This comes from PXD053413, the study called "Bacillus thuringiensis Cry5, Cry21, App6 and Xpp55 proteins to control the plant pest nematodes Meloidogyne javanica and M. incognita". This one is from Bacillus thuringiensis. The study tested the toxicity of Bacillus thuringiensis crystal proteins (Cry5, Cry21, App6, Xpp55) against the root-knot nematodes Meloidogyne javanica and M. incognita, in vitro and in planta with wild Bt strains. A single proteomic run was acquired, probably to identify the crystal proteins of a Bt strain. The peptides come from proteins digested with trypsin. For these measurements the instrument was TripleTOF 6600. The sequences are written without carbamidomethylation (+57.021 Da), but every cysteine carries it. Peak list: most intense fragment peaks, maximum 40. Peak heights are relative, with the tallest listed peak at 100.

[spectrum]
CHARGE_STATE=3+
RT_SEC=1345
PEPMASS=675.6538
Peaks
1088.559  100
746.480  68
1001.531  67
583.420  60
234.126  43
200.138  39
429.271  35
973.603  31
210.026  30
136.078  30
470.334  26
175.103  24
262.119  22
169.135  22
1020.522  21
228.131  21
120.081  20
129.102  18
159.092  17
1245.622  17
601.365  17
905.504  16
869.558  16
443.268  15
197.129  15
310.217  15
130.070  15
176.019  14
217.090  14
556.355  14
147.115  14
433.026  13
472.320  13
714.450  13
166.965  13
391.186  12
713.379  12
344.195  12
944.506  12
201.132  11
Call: GSSETVEWEDGNTYPLLK
Probability: 0.60
Neutral mass: 2023.940 Da
What each peak is: {"y1-H2O": 129.102, "Imm-Y": 136.078, "y1": 147.115, "Imm-W": 159.092, "y4": 470.334, "y8": 905.504, "y9": 1020.522}
Apparently also in the isolation window: NFSGDDLEIIAR (2+), giving b2 262.119, y4 472.320, y5 601.365, y6 714.450, y8 944.506, y9 1001.531, y10 1088.559